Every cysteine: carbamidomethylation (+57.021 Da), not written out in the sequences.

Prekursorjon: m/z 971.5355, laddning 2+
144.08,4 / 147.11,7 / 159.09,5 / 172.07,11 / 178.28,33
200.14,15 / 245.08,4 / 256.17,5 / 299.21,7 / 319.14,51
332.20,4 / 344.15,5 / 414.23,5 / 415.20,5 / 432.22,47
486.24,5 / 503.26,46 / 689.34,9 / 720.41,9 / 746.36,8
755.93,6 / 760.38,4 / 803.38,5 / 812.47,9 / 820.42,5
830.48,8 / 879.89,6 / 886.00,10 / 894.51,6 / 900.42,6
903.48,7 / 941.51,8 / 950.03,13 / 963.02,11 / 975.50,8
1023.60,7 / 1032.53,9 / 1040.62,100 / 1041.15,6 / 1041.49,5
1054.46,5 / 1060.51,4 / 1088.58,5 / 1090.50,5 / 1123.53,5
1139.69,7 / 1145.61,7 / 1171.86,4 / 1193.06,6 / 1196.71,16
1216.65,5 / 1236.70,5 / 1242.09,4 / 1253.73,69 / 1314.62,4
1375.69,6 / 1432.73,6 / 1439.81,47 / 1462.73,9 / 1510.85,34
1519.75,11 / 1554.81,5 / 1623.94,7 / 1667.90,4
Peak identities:
147.11 → y1
830.48 → y7
1040.62 → y9
1139.69 → y10
1196.71 → y11
1253.73 → y12
1439.81 → y13
720.41 → y13²⁺
1510.85 → y14
755.93 → y14²⁺
1623.94 → y15
812.47 → y15²⁺
886.00 → y16²⁺
172.07 → b1
319.14 → b2
432.22 → b3
503.26 → b4
689.34 → b5
746.36 → b6
803.38 → b7
1554.81 → b14
1667.90 → b15
1023.60 → y9-NH3
1236.70 → y12-NH3
415.20 → b3-NH3
486.24 → b4-NH3
144.08 → a1
963.02 → parent-NH3²⁺
332.20 → internal-FLA
159.09 → imm W
Possible peptides:
1. [Carbamyl]-QFLAWGGVPLGRTQLQK (confidence 0.90)
Modifications: carbamylation on the N-terminus; Elemental formula: C89H140N26O23; Monoisotopic mass: 1941.0585 Da; Precursor error: -1.0 ppm; Intensity explained: 70%; Bond coverage: 12 of 16; Order not shown by the fragments: P9-L10, G11-Q14

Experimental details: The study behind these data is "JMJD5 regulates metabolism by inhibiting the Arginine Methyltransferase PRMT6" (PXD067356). Organisms in this study: Homo sapiens and Mus musculus. The sample: genotype: JMJD5 catalytically dead mutant. The sample was digested using trypsin. MS2 spectra: HCD, acquired on Orbitrap Fusion Lumos.